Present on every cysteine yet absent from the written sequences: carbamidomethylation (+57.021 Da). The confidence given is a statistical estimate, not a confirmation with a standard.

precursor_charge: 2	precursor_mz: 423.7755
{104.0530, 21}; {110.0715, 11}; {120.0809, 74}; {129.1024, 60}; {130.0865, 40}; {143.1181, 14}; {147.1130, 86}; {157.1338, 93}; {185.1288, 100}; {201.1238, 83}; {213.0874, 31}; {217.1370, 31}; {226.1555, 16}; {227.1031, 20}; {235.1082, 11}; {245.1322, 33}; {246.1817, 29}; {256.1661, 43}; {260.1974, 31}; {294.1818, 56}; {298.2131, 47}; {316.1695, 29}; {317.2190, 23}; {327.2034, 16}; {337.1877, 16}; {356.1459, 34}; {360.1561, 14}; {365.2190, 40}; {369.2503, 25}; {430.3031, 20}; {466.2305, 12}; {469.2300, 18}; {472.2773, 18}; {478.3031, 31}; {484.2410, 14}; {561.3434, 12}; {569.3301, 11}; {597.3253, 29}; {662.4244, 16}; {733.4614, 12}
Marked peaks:
147.1130,y1
294.1818,y2
365.2190,y3
478.3031,y4
662.4244,y6
733.4614,y7
185.1288,b2
256.1661,b3
369.2503,b4
129.1024,y1-H2O
130.0865,y1-NH3
157.1338,a2
298.2131,internal-AIL
120.0809,Imm-F
Top hit: LAAILAFK 99%
PTMs: none; Precursor mass error: -1.2 ppm; Explained intensity: 55%; Bonds covered: 7 of 7; Measured neutral mass: 845.536 Da; Stretches of unproven order: none
Likely also present: KPEELLMLAVK, 3+, precursor 424.25. Ions: b2 226.1555, y2 246.1817, y3 317.2190, y4 430.3031, b4 484.2410, y5 561.3434, b5 597.3253

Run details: The biological source of the sample is Fusobacterium nucleatum subsp. nucleatum ATCC 23726. Sample details: strain: ATCC 23726; material: cells; genome: NZ_CP028109.1. The proteins had been digested by trypsin. MS instrument: Orbitrap Fusion | fragmentation: HCD.